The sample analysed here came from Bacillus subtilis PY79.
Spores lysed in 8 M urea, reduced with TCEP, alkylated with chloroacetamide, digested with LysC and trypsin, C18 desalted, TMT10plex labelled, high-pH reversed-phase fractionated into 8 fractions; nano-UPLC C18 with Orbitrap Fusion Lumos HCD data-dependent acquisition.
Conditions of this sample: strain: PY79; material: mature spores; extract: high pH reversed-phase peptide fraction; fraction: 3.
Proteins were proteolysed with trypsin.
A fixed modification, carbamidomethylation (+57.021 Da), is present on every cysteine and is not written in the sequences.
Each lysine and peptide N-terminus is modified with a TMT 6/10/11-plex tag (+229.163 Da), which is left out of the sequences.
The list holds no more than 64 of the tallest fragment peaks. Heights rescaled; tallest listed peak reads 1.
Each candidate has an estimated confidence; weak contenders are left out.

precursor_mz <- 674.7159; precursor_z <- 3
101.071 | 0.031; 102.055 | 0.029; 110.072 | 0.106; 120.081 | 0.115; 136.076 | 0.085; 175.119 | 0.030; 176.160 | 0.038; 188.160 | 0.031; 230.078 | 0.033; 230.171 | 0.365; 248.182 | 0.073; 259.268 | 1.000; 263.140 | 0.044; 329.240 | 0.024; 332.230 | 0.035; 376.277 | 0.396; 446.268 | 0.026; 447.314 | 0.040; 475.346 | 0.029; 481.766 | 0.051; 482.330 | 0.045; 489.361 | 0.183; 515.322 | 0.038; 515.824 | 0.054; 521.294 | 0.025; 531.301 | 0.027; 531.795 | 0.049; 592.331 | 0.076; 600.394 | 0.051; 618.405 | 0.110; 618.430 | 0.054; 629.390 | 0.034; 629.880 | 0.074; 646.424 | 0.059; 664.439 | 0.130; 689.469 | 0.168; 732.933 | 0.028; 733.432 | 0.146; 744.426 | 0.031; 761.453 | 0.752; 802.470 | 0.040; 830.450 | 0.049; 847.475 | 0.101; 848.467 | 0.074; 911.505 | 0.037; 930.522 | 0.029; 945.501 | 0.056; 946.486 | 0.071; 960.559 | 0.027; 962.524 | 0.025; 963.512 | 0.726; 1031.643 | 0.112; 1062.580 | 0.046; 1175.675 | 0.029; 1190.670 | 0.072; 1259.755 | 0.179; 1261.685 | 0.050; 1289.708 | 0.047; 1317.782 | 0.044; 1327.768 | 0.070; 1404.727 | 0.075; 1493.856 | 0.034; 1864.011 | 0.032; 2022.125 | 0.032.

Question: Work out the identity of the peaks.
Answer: 376.277 y1+; 489.361 y2+; 618.405 y3+; 733.432 y4+; 847.475 y5+; 960.559 y6+; 1261.685 y9+; 646.424 b3+; 761.453 b4+; 963.512 b6+; 1062.580 b7+; 531.795 b7++; 1175.675 b8+; 1289.708 b9+; 1404.727 b10+; 600.394 y3-H2O+; 830.450 y5-NH3+; 482.330 b2-NH3+; 744.426 b4-NH3+; 945.501 b6-H2O+; 946.486 b6-NH3+; 618.430 a3+; 2022.125 precursor+; 230.078 internal ND; 102.055 Imm-E; 120.081 Imm-F; 230.171 cleaved tag

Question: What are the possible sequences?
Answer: RIFN[Deamidated]SDVLNDELK
Reliability: high

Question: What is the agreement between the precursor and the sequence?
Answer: Using the theoretical m/z of 674.7139, one obtains an error of +2.9 ppm.

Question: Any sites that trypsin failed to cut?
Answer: 1 found, after R1.